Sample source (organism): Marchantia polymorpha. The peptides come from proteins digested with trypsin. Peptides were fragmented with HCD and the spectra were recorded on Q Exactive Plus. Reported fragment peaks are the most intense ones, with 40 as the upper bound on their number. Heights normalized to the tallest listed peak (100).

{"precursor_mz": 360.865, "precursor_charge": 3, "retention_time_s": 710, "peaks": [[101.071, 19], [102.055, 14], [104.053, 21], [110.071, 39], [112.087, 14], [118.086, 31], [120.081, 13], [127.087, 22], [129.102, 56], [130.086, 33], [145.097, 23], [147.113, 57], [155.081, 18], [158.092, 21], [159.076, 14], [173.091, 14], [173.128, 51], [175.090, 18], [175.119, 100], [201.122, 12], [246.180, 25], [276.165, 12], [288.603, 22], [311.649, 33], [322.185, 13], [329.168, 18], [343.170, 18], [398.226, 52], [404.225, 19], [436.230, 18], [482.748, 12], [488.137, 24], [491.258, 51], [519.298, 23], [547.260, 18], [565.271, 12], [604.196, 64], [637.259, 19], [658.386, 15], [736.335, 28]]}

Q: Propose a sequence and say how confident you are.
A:
1. VGEHNAQVVK: 99%

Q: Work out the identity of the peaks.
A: 147.11 is y(1); 129.10 is a(2); 398.23 is y(7)++; 173.13 is y(3)++; 491.26 is y(9)++; 110.07 is imm H; 130.09 is y(1)-NH3; 736.34 is b(7); 246.18 is y(2); 101.07 is imm Q; 658.39 is y(6); 102.06 is imm E; 482.75 is y(9)-NH3++

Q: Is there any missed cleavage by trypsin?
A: Zero missed sites.